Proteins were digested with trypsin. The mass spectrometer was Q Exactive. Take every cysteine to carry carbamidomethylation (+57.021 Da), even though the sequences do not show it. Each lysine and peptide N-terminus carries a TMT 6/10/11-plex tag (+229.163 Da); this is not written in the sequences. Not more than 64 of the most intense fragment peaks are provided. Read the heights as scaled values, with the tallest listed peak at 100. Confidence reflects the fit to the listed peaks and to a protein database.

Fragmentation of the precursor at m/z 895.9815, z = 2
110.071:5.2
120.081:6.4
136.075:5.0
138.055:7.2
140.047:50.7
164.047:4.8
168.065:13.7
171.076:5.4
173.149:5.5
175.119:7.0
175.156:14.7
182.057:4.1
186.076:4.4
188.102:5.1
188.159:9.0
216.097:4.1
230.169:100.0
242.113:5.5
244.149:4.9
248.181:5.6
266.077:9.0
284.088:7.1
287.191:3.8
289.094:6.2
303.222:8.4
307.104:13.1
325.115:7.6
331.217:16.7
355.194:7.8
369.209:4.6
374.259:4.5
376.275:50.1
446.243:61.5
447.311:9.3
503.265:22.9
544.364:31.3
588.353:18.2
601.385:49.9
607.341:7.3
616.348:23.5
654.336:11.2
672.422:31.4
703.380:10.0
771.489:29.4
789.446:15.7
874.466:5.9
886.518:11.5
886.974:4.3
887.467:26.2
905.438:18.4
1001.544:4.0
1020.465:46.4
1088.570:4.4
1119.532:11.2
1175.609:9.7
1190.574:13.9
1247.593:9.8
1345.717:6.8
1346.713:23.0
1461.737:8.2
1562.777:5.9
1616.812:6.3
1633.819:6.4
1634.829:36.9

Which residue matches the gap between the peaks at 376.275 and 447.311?
Observed difference: 71.036. Matching residue: alanine (A). Residue mass: 71.037.

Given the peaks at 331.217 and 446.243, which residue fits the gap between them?
For a gap of 115.026, the match is aspartate (D), with residue mass 115.027.

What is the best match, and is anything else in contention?
TDGISSDDVAGPAK
Estimated confidence: 99%
Alternatives: none in contention

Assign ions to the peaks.
cleaved tag 230.169, a1 303.222, b1 331.217, y1 376.275, b2 446.243, y2 447.311, b3 503.265, y3 544.364, a4 588.353, y4 601.385, b4 616.348, y5 672.422, b5 703.380, y6 771.489, y7 886.518, precursor-H2O 2+ 886.974, precursor-NH3 2+ 887.467, b7 905.438, y8 1001.544, b8 1020.465, y9 1088.570, b9 1119.532, y10 1175.609, b10 1190.574, b11 1247.593, y12 1345.717

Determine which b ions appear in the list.
b1, b2, b3, b4, b5, b7, b8, b9, b10 and b11.

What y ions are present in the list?
y1, y2, y3, y4, y5, y6, y7, y8, y9, y10 and y12.

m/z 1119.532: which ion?
m/z 1119.532, ion b9, the first 9 residues (TDGISSDDV), charge 1+.

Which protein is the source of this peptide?
VWFA domain-containing protein (NEMVEDRAFT_v1g86595, A7RM80), residues 117 to 130.